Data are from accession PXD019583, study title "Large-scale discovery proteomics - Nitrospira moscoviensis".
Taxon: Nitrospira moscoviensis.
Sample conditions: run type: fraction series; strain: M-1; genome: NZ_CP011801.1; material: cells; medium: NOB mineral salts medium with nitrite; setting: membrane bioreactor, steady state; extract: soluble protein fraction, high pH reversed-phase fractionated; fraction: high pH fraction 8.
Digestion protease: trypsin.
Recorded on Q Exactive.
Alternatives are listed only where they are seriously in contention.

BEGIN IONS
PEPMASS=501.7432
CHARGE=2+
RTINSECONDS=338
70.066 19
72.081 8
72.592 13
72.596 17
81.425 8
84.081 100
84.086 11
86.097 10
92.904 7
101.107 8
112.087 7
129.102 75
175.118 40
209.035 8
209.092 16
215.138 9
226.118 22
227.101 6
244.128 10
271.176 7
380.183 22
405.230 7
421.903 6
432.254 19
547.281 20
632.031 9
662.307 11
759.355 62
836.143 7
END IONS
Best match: KDPDDSGIR (secure)
Elemental formula: C40H67N13O17
Error: -5.9 ppm
Explained intensity: 64%
Cleavages seen: 5 of 8
Protein match: Nuclear transport factor 2 family protein (NITMOv2_4187, A0A0K2GIX1)
Species: Nitrospira moscoviensis
Residues the ladder does not order: K1-D2, S6-I8
Marked peaks:
| m/z | ion |
|---|---|
| 70.066 | imm P |
| 84.081 | imm K-NH3 |
| 86.097 | imm L/I |
| 101.107 | a1 |
| 112.087 | imm R-NH3 |
| 175.118 | y1 |
| 226.118 | b2-H2O |
| 227.101 | b2-NH3 |
| 244.128 | b2 |
| 271.176 | y2-NH3 |
| 380.183 | y7²⁺ |
| 432.254 | y4 |
| 547.281 | y5 |
| 662.307 | y6 |
| 759.355 | y7 |